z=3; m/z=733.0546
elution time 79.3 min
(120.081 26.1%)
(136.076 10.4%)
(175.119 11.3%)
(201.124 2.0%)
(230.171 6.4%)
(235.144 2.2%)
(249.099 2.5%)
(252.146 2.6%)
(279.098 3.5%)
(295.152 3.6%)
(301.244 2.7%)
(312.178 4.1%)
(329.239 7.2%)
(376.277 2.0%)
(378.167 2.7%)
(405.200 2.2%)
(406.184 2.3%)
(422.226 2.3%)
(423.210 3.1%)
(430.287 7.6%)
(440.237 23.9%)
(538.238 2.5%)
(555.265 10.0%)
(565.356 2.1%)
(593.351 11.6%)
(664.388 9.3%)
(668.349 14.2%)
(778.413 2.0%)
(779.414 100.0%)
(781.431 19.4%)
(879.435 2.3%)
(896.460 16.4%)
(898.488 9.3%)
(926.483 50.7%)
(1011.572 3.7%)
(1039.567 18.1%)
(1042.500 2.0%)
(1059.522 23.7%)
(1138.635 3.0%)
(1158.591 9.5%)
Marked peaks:
175.119,y1 +R
312.178,y2 +H
440.237,y3 +Q
555.265,y4 +D
668.349,y5 +L
781.431,y6 +I
896.460,y7 +D
1059.522,y8 +Y
1158.591,y9 +V
329.239,b1 +[TMT6plex]-V
430.287,b2 +T
593.351,b3 +Y
664.388,b4 +A
779.414,b5 +D
926.483,b6 +F
1039.567,b7 +L
1138.635,b8 +V
295.152,y2-NH3
422.226,y3-H2O
423.210,y3-NH3
538.238,y4-NH3
879.435,y7-NH3
1042.500,y8-NH3
301.244,a1
565.356,a3
898.488,a6
1011.572,a7
279.098,int(YD)
378.167,int(VYD)
120.081,immonium F
136.076,immonium Y
230.171,whole tag
Plausible peptides:
- [TMT6plex]-VTYADFLVYDILDQHR - confident, 99%
Modifications: a TMT 6/10/11-plex tag on the N-terminus
Chemical formula: C99[13C]4H154N23[15N]O29
Calculated monoisotopic mass: 2196.1418 Da
Backbone bonds with an ion: 15 of 15
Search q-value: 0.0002
Measured neutral mass: 2196.142 Da

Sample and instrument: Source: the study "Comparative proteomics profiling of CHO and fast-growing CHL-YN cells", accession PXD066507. Organism(s): Cricetulus griseus. The sample: tmt channels: CHO-K1-IgG cells, CHL-YN-IgG cells, lung tissue (triplicates); fraction: 12. Cleaved with trypsin. Run on Orbitrap Fusion Lumos, fragmented with HCD.